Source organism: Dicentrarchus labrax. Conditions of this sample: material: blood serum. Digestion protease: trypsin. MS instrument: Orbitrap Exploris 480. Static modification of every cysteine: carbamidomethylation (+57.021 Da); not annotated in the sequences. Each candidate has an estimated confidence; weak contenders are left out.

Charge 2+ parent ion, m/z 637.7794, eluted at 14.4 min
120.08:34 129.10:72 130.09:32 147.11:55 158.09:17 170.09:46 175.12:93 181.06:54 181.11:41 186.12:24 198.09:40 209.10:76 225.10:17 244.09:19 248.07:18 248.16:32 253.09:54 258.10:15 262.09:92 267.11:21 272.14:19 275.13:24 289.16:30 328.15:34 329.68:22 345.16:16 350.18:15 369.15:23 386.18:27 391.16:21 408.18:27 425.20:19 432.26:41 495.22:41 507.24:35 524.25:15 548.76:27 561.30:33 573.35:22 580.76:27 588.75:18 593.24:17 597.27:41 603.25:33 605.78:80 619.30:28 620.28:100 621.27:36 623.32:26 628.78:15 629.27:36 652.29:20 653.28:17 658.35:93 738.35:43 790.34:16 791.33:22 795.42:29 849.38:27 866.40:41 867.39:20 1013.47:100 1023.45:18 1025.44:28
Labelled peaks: 147.11 (y1) | 248.16 (y2) | 495.22 (y4) | 623.32 (y5) | 738.35 (y6) | 866.40 (y7) | 1013.47 (y8) | 507.24 (y8 2+) | 580.76 (y9 2+) | 262.09 (b2) | 129.10 (y1-H2O) | 130.09 (y1-NH3) | 849.38 (y7-NH3) | 548.76 (y9-CH4SO 2+) | 198.09 (b2-CH4SO) | 345.16 (b3-CH4SO) | 605.78 (parent-CH4SO 2+) | 628.78 (parent-H2O 2+) | 629.27 (parent-NH3 2+) | 391.16 (int. FQD) | 120.08 (imm F)
Peptide call: NM[Oxidation]FQDKSCTK (confident)
Formula: C51H83N15O19S2 | Calculated mass: 1273.5431 Da | Precursor error: +0.9 ppm | Bond coverage: 8 of 9 | Precursor neutral mass: 1273.544 Da